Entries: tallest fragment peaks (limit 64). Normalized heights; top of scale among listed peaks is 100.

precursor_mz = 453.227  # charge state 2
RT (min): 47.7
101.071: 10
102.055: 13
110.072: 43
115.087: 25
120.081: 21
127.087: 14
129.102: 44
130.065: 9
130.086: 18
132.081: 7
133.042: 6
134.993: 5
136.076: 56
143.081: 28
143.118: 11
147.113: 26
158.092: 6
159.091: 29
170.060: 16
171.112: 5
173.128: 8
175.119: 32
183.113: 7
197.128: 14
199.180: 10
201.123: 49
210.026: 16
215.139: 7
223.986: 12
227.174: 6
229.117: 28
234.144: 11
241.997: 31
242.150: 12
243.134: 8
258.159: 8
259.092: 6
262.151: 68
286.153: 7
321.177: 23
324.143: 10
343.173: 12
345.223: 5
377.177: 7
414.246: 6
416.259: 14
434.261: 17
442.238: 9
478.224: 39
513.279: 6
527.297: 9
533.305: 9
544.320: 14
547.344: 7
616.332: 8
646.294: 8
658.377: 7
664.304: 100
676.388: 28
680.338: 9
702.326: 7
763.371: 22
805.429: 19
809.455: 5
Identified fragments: 115.087 -> a2; 143.081 -> b2; 158.092 -> y1-NH3; 159.091 -> imm. W; 175.119 -> y1; 242.150 -> b3; 262.151 -> y2; 324.143 -> y5-NH3^2; 377.177 -> y3; 478.224 -> y4; 646.294 -> y5-H2O; 664.304 -> y5; 763.371 -> y6
Peptide call: AAVWTDSR
Match confidence: almost certain
Mods: none
Explained intensity: 34%
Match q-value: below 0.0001
Source protein: Xaa-Pro aminopeptidase 2 (Xpnpep2, B1AVD1)
Residues: 109-116
Organism: Mus musculus
Stretches of unproven order: none

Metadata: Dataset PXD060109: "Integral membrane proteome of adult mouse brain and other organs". Species sampled: Mus musculus. The sample: genotype: wild type; material: lung; extract: integral membrane fraction (carbonate-extracted); time: adult. Proteins were digested with trypsin.